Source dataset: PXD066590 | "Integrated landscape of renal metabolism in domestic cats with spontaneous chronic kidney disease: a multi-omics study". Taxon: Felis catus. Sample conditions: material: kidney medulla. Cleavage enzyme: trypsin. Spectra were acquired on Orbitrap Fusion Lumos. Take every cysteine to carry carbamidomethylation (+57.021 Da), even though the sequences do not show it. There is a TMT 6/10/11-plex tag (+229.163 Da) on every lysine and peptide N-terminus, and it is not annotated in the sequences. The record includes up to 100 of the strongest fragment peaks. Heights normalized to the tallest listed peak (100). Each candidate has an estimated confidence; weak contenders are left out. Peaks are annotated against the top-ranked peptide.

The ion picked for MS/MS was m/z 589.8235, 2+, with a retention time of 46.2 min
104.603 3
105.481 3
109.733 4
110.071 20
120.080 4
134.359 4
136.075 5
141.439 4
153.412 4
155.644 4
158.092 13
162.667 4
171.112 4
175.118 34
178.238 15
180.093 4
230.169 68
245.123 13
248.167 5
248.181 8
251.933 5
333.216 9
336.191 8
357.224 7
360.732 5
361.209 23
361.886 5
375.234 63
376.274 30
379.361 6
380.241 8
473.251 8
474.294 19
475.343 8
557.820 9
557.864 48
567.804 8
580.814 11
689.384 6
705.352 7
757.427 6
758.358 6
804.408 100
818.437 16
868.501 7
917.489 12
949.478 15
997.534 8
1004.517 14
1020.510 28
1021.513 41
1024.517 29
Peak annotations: 158.092 is y1-NH3 | 175.118 is y1 | 230.169 is intact tag | 245.123 is y2-NH3 | 333.216 is a1 | 357.224 is y3-H2O | 361.209 is b1 | 375.234 is y3 | 474.294 is b2 | 580.814 is p-H2O²⁺ | 689.384 is b4 | 705.352 is y6 | 804.408 is b5 | 818.437 is y7 | 917.489 is b6 | 1004.517 is b7
What it could be: {"MLNTDLSR": "99%"}
Share of listed intensity explained: 52%; Neutral mass: 1177.632 Da; Residues the ladder does not order: N3-T4